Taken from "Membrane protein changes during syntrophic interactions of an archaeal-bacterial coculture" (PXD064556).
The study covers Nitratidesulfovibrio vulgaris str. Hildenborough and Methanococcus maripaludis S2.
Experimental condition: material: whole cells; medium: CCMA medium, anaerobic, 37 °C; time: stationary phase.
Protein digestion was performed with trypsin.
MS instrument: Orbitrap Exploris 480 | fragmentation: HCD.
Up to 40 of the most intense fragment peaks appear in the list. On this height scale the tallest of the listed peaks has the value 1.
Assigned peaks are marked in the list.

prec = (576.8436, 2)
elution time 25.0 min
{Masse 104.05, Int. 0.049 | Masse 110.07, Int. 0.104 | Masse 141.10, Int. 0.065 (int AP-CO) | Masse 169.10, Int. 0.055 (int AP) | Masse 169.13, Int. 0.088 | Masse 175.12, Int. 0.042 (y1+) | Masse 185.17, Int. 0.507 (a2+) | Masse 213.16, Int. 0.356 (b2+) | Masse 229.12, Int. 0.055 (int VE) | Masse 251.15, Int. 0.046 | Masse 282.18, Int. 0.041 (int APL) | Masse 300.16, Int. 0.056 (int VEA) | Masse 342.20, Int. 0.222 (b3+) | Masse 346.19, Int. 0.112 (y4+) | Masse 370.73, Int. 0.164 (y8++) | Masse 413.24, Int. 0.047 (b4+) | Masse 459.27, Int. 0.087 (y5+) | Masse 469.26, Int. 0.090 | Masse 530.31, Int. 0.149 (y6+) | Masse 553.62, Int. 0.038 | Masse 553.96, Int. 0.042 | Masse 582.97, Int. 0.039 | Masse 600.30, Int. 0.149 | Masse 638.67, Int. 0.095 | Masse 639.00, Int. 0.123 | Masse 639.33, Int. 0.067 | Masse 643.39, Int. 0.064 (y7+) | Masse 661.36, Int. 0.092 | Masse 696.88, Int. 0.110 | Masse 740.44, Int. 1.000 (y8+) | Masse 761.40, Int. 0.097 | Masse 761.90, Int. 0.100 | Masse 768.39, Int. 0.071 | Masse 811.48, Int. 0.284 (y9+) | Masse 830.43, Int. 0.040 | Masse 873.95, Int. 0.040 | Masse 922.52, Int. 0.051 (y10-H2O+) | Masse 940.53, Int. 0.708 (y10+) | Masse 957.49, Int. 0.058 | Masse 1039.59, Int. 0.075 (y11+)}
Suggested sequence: IVEAPLAIGGGR
Certainty: 99%
PTMs: none | Cleavages seen: 9 of 11 | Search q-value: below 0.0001 | Protein: Adenine deaminase (ade, Q72EX7) | Location: 37-48 | Species: Nitratidesulfovibrio vulgaris | Order not fixed by the main ion series: none